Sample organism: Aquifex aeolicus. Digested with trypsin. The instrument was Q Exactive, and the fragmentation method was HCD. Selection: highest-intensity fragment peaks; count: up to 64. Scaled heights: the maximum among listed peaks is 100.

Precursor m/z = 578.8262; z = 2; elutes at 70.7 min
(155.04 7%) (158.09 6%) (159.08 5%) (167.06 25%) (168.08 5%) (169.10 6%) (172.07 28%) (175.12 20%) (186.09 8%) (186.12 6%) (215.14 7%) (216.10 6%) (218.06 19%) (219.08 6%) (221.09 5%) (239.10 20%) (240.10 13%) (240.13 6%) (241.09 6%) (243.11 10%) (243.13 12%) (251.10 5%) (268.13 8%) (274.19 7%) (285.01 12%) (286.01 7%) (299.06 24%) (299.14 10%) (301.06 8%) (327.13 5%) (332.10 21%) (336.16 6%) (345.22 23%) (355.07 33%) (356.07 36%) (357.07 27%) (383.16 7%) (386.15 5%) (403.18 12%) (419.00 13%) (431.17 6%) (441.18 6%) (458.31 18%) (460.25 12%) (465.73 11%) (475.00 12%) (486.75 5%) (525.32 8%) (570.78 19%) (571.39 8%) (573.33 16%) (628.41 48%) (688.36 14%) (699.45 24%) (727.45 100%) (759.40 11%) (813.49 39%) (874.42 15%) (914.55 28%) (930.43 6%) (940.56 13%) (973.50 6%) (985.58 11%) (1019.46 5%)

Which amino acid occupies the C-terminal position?
Arginine, symbol R.

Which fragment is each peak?
628.41 y6+, 813.49 y8+, 172.07 b2+, 914.55 y9+, 699.45 y7+, 345.22 y3+, 175.12 y1+, 985.58 y10+, 243.11 b3+, 571.39 y5+, 155.04 b2-NH3+, 274.19 y2+, 158.09 y1-NH3+, 441.18 b5-NH3+, 327.13 b4-NH3+

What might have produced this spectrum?
GNATNAGLLAVR
Assignment confidence: 0.99

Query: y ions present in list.
y1, y2, y3, y5, y6, y7, y8, y9 and y10.

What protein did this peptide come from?
N5-carboxyaminoimidazole ribonucleotide mutase (purE, O67239), residues 117 to 128.

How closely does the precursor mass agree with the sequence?
The m/z calculates to 578.8253, so the error is +1.6 ppm.

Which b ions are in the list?
b2 and b3.